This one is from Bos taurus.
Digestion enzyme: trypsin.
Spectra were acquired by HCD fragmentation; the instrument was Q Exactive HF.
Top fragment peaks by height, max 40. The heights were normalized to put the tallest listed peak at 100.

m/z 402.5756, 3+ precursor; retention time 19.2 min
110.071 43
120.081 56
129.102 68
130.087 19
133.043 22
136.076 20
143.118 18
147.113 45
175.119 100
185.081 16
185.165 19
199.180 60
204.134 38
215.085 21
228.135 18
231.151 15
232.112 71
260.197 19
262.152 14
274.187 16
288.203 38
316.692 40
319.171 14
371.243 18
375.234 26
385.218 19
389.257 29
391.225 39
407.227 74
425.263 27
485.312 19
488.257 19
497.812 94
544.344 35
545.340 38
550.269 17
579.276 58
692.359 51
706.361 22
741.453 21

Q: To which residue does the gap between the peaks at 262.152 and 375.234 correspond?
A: The gap equals 113.082 and corresponds to leucine or isoleucine (L/I), which has a residue mass of 113.084.

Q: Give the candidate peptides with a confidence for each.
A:
1. NPPRPVAVLSR | 99%

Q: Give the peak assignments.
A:
- 175.119: y1
- 262.152: y2
- 375.234: y3
- 545.340: y5
- 741.453: y7
- 497.812: y9 2+

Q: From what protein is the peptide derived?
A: Claudin (CLDN17, A0AAA9SWH8), residues 209 to 219.

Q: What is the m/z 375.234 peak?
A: The m/z 375.234 peak is y3, meaning the last 3 residues (LSR), charge 1+.